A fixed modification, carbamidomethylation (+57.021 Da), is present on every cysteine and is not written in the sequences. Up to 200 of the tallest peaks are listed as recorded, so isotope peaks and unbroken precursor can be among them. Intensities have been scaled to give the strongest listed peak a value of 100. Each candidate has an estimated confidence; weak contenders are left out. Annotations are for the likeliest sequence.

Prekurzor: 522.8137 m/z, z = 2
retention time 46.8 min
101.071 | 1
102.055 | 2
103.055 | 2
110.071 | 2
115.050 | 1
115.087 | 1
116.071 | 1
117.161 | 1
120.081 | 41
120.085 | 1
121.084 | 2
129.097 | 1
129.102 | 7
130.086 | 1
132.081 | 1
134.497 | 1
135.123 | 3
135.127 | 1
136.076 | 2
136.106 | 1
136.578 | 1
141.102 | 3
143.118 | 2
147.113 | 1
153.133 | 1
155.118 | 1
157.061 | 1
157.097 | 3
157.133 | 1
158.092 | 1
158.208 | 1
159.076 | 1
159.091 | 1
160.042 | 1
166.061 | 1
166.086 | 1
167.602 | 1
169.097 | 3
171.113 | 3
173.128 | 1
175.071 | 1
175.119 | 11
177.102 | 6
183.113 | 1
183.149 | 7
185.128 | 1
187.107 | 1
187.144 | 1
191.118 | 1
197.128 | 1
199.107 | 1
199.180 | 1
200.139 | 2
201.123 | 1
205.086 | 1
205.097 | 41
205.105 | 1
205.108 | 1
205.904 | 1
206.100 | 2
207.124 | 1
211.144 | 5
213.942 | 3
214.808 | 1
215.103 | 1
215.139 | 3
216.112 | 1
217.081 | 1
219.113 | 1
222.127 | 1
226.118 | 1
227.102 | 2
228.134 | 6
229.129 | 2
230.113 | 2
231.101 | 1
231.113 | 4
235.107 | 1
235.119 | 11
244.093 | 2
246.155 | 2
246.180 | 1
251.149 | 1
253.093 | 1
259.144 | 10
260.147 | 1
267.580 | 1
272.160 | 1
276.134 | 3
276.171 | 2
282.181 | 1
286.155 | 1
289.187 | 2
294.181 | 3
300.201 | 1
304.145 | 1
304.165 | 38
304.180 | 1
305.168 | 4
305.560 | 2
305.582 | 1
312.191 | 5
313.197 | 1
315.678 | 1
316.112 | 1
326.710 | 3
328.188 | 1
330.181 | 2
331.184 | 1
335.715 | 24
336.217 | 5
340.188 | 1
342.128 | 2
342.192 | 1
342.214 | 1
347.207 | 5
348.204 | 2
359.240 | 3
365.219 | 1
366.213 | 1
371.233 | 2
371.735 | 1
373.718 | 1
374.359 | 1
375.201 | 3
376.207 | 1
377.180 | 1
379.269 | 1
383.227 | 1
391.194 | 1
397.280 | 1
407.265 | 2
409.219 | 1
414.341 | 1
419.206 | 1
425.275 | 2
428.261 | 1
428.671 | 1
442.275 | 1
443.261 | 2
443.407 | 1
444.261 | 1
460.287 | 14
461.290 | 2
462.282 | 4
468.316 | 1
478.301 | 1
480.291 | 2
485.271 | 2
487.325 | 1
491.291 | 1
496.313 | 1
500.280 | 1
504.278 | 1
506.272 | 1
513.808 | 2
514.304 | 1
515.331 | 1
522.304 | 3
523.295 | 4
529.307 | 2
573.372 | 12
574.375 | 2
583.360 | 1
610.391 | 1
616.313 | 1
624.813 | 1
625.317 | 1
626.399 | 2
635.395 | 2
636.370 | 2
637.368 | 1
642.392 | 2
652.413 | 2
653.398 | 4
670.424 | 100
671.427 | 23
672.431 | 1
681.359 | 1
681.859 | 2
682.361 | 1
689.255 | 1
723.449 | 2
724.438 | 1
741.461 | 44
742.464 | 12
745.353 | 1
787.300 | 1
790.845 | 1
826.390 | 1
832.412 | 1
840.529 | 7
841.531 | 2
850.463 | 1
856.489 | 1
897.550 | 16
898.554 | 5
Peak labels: y1+ +R at 175.12, y2+ +A at 246.16, y3+ +I at 359.24, y4+ +T at 460.29, y5+ +L at 573.37, y6+ +P at 670.42, y6++ at 335.72, y7+ +A at 741.46, y7++ at 371.23, y8+ +V at 840.53, y9+ +G at 897.55, b2+ +FG at 205.10, b3+ +V at 304.17, b4+ +A at 375.20, y1-NH3+ at 158.09, y2-NH3+ at 229.13, y3-NH3+ at 342.21, y4-H2O+ at 442.28, y4-NH3+ at 443.26, y6-H2O+ at 652.41, y6-NH3+ at 653.40, y6-H2O++ at 326.71, y7-H2O+ at 723.45, y7-NH3+ at 724.44, b3-H2O+ at 286.16, a2+ at 177.10, a3+ at 276.17, a4+ at 347.21, prec-H2O++ at 513.81, internal GV-CO at 129.10, internal AP-CO at 141.10, internal VA-CO at 143.12, internal GV at 157.10, internal IA-CO at 157.13, internal AP at 169.10, internal VA at 171.11, internal PL-CO at 183.15, internal IA at 185.13, internal LT-CO at 187.14, internal LT-H2O at 197.13, internal PL at 211.14, internal LT at 215.14, internal GVA at 228.13, internal APL at 282.18, internal PLT-H2O at 294.18, internal PLT at 312.19, internal APLT at 383.23, internal PLTI at 425.28, internal PLTIA at 496.31, imm. F at 120.08, imm. F iso1 at 121.08, b3+ iso1 at 305.17, internal PLT iso1 at 313.20, y6++ iso1 at 336.22, y7++ iso1 at 371.74, b4+ iso1 at 376.21, y4-NH3+ iso1 at 444.26, y4+ iso1 at 461.29, prec-H2O++ iso1 at 514.30, y5+ iso1 at 574.38, y6+ iso1 at 671.43, y6+ iso2 at 672.43, y7+ iso1 at 742.46, y8+ iso1 at 841.53, y9+ iso1 at 898.55
Likeliest peptide: FGVAPLTIAR, probability 99%
Modifications: none; Mass error: +0.1 ppm; Share of listed intensity explained: 78%; Protein match: Collagen alpha-3(VI) chain (Col6a3, E9PWQ3); Organism: Mus musculus

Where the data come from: The material is from Mus musculus. Experimental condition: treatment: pulsed SILAC heavy lysine diet. Digestion: trypsin. The method of fragmentation was HCD.